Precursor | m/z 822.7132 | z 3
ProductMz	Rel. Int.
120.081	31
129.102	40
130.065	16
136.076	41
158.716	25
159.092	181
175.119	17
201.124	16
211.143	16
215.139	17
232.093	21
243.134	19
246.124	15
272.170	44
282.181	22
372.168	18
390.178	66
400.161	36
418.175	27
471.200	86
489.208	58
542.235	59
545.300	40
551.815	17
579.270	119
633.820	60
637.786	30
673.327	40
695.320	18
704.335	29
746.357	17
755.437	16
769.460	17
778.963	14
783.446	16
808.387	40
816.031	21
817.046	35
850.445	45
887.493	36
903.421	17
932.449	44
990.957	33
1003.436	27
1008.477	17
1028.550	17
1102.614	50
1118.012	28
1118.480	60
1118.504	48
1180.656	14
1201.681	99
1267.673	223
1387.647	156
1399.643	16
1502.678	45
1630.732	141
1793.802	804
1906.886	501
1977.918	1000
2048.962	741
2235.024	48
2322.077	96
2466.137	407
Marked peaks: 175.12: y(1) +R, 579.27: y(4) +FPC[Carbamidomethyl], 1118.48: y(9), 637.79: y(10)²⁺ +R, 1387.65: y(11) +I, 1502.68: y(12) +D, 1630.73: y(13) +Q, 1793.80: y(14) +Y, 1906.89: y(15) +I, 1977.92: y(16) +A, 2048.96: y(17) +A, 2235.02: y(18) +W, 1118.01: y(18)²⁺, 2322.08: y(19) +S, 232.09: b(3) +SGS, 418.18: b(4) +W, 489.21: b(5) +A, 673.33: b(7) +AI, 400.16: b(4)-H2O, 471.20: b(5)-H2O, 542.24: b(6)-H2O, 390.18: a(4), 817.05: parent-NH3³⁺, 2466.14: parent, 120.08: Imm-F, 136.08: Imm-Y, 159.09: Imm-W
ID: SGSWAAIYQDIRHEASDFPC[Carbamidomethyl]R
Match probability: 98%
Also possible: n/a
Modified residues: carbamidomethylation on C20
Formula: C107H156N32O34S
Precursor mass error: -0.2 ppm
Bond coverage: 13 of 20
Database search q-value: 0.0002
Species: Homo sapiens
Residues whose order the peaks leave open: S1-G2, H13-D17, F18-C20

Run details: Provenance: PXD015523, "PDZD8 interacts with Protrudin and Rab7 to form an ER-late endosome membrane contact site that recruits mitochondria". Species: Homo sapiens. The sample: strain: HCT116; material: cells; treatment: DSP crosslinking; extract: immunoprecipitation, on-bead tryptic digest. The protease used was trypsin. The mass spectrometer used for acquisition was Q Exactive Plus. Fragments with a clear isotope pattern were recalculated as singly charged ions.